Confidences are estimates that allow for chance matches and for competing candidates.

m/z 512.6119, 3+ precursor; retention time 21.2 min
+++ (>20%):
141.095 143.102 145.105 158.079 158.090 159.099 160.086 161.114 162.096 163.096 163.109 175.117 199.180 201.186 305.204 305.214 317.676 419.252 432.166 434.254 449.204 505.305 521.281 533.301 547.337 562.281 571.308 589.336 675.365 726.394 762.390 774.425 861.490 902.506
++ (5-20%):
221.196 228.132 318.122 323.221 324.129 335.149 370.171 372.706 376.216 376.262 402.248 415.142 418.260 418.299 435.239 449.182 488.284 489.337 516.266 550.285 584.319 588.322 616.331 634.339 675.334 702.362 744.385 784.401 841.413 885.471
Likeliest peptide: (+304.21)-NNTQVLINC(+57.02)R - 0.99
Modified residues: an iTRAQ 8-plex tag on the N-terminus and carbamidomethylation on C9
Intensity explained: 43%
Backbone bonds with an ion: 9 of 9
Source protein: Small nuclear ribonucleoprotein Sm D2 (SNRPD2, A0ABI8AJU5)
Neutral mass: 1534.814 Da
Residues the ladder does not order: none
Identified fragments: y4 = 562.281 | y5 = 675.365 | b1 = 419.252 | b4 = 762.390 | b2 = 533.301 | tag ion = 305.214 | y6 = 774.425 | y3-NH3 = 432.166 | y1 = 175.117 | y1-NH3 = 158.090 | a2 = 505.305 | y3 = 449.182 | b4-H2O = 744.385 | y2 = 335.149 | b3 = 634.339 | b2-NH3 = 516.266 | b3-H2O = 616.331 | y2-NH3 = 318.122 | y7-NH3 = 885.471 | y9-H2O++ = 550.285

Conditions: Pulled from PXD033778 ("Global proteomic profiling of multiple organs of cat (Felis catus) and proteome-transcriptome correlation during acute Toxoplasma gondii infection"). The sample was taken from Felis catus. Conditions of this sample: time: 7 days post-infection. Enzyme used for proteolysis: trypsin. For these measurements the instrument was TripleTOF 5600.